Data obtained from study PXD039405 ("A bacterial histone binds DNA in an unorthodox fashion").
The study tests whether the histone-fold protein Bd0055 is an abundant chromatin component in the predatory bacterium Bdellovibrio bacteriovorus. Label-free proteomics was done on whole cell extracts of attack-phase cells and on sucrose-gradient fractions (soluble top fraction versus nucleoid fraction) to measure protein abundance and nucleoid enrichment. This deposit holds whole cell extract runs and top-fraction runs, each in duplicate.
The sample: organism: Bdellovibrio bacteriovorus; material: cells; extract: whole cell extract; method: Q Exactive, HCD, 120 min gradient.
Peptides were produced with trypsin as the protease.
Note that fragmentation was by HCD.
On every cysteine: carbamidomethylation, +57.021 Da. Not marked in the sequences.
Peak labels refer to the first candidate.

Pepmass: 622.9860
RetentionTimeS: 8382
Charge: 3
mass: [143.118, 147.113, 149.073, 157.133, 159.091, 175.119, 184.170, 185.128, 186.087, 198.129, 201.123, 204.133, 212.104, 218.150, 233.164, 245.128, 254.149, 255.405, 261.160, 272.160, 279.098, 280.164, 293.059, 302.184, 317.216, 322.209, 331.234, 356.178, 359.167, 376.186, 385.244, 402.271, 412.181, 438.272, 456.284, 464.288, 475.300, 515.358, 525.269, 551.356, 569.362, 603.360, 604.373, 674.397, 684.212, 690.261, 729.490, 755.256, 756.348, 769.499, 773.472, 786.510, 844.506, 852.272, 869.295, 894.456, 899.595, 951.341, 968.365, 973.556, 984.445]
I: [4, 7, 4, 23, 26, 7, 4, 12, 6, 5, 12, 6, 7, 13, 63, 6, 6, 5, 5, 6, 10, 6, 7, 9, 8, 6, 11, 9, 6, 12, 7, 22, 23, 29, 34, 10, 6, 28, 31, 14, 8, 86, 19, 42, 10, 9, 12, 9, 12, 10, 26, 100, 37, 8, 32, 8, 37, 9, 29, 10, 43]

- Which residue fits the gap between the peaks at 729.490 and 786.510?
  With a residue mass of 57.021, glycine (G) matches the gap of 57.020.

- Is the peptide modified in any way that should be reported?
  No, nothing to report.

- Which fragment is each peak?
  147.113 y1 +K, 218.150 y2 +A, 331.234 y3 +I, 402.271 y4 +A, 515.358 y5 +L, 729.490 y7 +TL, 786.510 y8 +G, 899.595 y9 +I, 279.098 b2 +YD, 684.212 b6, 755.256 b7 +A, 869.295 b8 +N, 968.365 b9 +V, 201.123 y2-NH3, 385.244 y4-NH3, 852.272 b8-NH3, 951.341 b9-NH3, 186.087 GGA internal, 254.149 IGT-H2O internal, 272.160 IGT internal

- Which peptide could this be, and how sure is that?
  {"YDMCGGANVIGTLLAIAK": "99%"}
Looks chimeric with: ALPNAELWQAVAPFLAR (3+), giving 175.119 y1, 185.128 b2, 603.360 y5, 674.397 y6, 773.472 y7, 844.506 y8